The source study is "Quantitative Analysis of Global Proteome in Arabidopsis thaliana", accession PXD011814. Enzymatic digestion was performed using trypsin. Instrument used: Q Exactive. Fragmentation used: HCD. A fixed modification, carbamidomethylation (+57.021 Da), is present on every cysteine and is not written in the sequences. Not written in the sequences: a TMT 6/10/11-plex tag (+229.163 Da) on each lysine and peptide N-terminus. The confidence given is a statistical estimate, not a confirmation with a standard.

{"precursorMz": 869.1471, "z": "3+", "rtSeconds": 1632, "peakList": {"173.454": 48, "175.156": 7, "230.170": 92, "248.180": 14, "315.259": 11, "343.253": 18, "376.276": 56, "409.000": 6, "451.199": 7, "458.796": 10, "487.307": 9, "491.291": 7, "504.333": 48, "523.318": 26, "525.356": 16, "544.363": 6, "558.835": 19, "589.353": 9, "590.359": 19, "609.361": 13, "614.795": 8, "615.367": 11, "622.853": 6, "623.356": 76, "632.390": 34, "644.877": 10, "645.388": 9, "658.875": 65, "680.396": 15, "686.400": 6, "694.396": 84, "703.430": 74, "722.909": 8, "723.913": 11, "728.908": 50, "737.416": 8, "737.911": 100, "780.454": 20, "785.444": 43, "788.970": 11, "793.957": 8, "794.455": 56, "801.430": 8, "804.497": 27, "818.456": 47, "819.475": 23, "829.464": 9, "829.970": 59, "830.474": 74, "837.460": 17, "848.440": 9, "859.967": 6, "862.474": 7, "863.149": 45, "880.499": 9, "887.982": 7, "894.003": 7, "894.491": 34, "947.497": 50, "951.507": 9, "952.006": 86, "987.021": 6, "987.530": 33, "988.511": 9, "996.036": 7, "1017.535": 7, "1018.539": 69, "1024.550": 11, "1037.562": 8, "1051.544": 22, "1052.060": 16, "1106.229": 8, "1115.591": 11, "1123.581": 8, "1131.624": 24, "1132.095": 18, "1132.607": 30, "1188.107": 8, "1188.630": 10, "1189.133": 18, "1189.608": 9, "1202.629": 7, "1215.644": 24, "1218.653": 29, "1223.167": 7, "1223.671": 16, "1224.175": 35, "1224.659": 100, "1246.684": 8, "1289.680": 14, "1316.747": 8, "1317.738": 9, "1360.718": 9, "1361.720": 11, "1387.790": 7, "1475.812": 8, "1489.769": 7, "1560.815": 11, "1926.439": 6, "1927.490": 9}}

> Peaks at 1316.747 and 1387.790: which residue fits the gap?
The interval measures 71.043 and matches alanine (A), residue mass 71.037.

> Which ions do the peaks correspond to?
376.276,y1
504.333,y2
632.390,y3
703.430,y4
818.456,y5
947.497,y6
1018.539,y7
1131.624,y8
1218.653,y9
1289.680,y10
1360.718,y11
1489.769,y12
1560.815,y13
1132.095,y17²⁺
343.253,b1
458.796,b4²⁺
523.318,b5²⁺
558.835,b6²⁺
623.356,b7²⁺
1316.747,b8
658.875,b8²⁺
1387.790,b9
694.396,b9²⁺
737.911,b10²⁺
794.455,b11²⁺
829.970,b12²⁺
894.491,b13²⁺
952.006,b14²⁺
987.530,b15²⁺
1051.544,b16²⁺
1115.591,b17²⁺
487.307,y2-NH3
615.367,y3-NH3
686.400,y4-NH3
801.430,y5-NH3
1123.581,y17-NH3²⁺
728.908,b10-H2O²⁺
785.444,b11-H2O²⁺
315.259,a1
863.149,prec-H2O³⁺
230.170,intact tag
830.474,b12²⁺ iso1
1361.720,y11 iso1

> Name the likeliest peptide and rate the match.
LSEKEAEAASLAEDAQQK
Probability correct: 99%

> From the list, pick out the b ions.
b1, b4, b5, b6, b7, b8, b9, b10, b11, b12, b13, b14, b15, b16 and b17.

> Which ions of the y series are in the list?
y1, y2, y3, y4, y5, y6, y7, y8, y9, y10, y11, y12, y13 and y17.

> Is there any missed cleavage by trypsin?
The enzyme failed to cut after K4, giving a count of 1.